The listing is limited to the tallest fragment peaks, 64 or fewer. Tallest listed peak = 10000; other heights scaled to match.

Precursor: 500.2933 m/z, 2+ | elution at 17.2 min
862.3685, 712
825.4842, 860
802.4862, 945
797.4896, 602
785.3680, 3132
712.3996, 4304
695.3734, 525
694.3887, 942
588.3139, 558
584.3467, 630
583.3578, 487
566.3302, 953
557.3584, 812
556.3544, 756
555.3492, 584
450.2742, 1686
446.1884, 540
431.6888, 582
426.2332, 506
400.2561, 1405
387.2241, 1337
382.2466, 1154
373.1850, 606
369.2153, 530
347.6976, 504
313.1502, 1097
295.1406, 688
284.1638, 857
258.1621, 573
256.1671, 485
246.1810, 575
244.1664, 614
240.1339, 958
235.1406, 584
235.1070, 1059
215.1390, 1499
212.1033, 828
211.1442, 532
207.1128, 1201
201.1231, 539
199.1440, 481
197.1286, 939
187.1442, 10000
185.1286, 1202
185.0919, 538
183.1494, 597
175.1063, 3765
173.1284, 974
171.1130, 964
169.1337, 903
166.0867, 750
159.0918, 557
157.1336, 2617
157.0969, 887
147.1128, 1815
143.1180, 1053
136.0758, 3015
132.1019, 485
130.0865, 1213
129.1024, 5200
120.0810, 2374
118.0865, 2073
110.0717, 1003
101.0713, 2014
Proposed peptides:
1) KGLTPSQIGV (prob. 99%)
Chemical formula: C44H78N12O14 | Monoisotopic mass: 998.5760 Da | Cleavages seen: 5 of 9 | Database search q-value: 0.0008 | Protein match: Small ribosomal subunit protein uS15 (RPS13, P05756) | Residues: 43-52 | Protein's organism: Saccharomyces cerevisiae | Measured neutral mass: 998.572 Da | Termini: one end was not made by the enzyme
Peak assignments: y(1) 118.0865; y(2) 175.1063; b(4) 400.2561; b(6) 584.3467; b(7) 712.3996; b(8) 825.4842; y(2)-18 157.0969; b(4)-18 382.2466; b(6)-18 566.3302; b(6)-17^2 284.1638; b(7)-18 694.3887; b(7)-17 695.3734; b(7)-18^2 347.6976; a(8) 797.4896; internal PSQ-18 295.1406; internal PSQ 313.1502; internal GLTP 369.2153; internal PSQI 426.2332; imm(Q) 101.0713

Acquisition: The biological material was derived from Saccharomyces cerevisiae. Experimental condition: material: affinity-purified protein complexes from cell lysate; medium: YPD rich medium; time: grown to OD600 1.0; extract: anti-FLAG or IgG bead affinity purification, on-bead trypsin digest. Digested with trypsin. The fragmentation method was HCD, and the measurements were made on Q Exactive HF.